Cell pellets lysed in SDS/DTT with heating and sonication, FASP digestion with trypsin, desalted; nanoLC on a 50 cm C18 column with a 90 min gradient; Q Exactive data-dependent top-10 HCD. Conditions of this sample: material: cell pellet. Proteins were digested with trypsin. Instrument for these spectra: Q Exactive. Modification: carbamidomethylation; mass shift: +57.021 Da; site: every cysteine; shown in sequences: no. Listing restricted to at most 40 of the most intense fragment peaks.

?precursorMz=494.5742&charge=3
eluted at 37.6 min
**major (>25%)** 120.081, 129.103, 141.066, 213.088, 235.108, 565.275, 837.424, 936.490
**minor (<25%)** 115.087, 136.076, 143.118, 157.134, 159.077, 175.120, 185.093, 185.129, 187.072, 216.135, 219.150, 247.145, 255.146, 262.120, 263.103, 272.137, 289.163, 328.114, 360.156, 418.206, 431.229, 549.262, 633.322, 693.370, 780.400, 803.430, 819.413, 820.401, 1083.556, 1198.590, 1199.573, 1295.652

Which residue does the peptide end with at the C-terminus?
The residue is arginine (R).

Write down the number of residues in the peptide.
Number of residues: 13.

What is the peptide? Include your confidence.
ADPDFVGSKFENR, 0.99

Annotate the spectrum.
175.120 -> y1, 289.163 -> y2, 418.206 -> y3, 565.275 -> y4, 693.370 -> y5, 780.400 -> y6, 837.424 -> y7, 936.490 -> y8, 1083.556 -> y9, 1198.590 -> y10, 1295.652 -> y11, 187.072 -> b2, 272.137 -> y2-17, 819.413 -> y7-18, 820.401 -> y7-17, 159.077 -> a2, 185.093 -> internal DP-28, 213.088 -> internal DP, 216.135 -> internal SK, 219.150 -> internal FV-28, 235.108 -> internal DF-28, 247.145 -> internal FV, 263.103 -> internal DF, 328.114 -> internal DPD, 360.156 -> internal PDF, 120.081 -> immonium F

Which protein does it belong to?
Lipoprotein (TPHV1_20209, A0A0B7GVU3, Treponema phagedenis), residues 72 to 84.

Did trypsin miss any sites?
After K9; 1 in total.